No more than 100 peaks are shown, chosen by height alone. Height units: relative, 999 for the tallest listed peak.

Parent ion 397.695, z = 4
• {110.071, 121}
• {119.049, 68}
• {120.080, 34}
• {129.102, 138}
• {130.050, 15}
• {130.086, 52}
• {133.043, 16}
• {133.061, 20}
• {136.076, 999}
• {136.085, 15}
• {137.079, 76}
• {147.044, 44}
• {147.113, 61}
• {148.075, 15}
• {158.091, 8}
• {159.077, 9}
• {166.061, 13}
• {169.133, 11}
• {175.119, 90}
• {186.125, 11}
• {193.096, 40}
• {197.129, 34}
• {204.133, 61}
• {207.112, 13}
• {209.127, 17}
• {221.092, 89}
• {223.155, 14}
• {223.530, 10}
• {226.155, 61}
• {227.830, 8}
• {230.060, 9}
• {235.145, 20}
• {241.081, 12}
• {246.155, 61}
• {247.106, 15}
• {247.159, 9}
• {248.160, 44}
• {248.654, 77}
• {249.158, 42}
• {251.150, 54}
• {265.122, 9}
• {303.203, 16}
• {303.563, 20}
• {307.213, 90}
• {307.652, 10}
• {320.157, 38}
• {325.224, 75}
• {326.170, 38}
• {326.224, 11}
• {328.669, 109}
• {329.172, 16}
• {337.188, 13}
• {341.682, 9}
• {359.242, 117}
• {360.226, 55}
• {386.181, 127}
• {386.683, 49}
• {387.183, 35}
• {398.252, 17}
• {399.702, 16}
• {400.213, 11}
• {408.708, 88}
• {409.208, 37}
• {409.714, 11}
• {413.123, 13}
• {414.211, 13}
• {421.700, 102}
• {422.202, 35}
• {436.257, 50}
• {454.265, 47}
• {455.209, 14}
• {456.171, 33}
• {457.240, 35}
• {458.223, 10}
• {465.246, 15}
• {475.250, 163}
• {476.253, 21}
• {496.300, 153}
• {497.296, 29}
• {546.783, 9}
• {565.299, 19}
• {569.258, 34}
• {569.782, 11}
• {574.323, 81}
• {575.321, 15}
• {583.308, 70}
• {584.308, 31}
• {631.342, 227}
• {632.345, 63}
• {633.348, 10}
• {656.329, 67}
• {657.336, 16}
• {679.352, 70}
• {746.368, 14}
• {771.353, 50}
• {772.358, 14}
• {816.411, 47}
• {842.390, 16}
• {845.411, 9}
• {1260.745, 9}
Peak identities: 175.119: y1+, 246.155: y2+, 359.242: y3+, 496.300: y4+, 248.654: y4++, 656.329: y5+, 328.669: y5++, 771.353: y6+, 386.181: y6++, 842.390: y7+, 421.700: y7++, 226.155: b2+, 325.224: b3+, 454.265: b4+, 583.308: b5+, 746.368: b6+, 158.091: y1-NH3+, 320.157: y5-NH3++, 209.127: b2-NH3+, 307.213: b3-H2O+, 436.257: b4-H2O+, 565.299: b5-H2O+, 169.133: int PV-CO, 197.129: int PV, 223.155: int HL-CO, 251.150: int HL, 326.170: int PVE, 413.123: int N(+0.98)C(+57.02)H, 455.209: int PVEE, 110.071: immonium H, 133.043: immonium C(cam), 136.076: immonium Y, 137.079: immonium Y M+1, 247.159: y2+ M+1, 249.158: y4++ M+1, 326.224: b3+ M+1, 329.172: y5++ M+1, 386.683: y6++ M+1, 387.183: y6++ M+2, 422.202: y7++ M+1, 584.308: b5+ M+1, 657.336: y5+ M+1, 772.358: y6+ M+1
Call: KPVEEYAN(+0.98)C(+57.02)HLAR [90%]
Modifications: deamidation on N8 and carbamidomethylation on C9; Elemental formula: C68H106N20O22S; Calculated mass: 1586.7511 Da; Explained intensity: 60%; Bond coverage: 11 of 12; From protein: Serotransferrin (TF, P02787); Protein's organism: Homo sapiens; Residues the ladder does not order: K1-P2

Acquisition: The material is from Homo sapiens. Sample conditions: material: aortic valve leaflet; extract: 4 M guanidine hydrochloride extract (core matrisome), deglycosylated. The digesting enzyme was trypsin. Spectra from Q Exactive HF, fragmentation method HCD.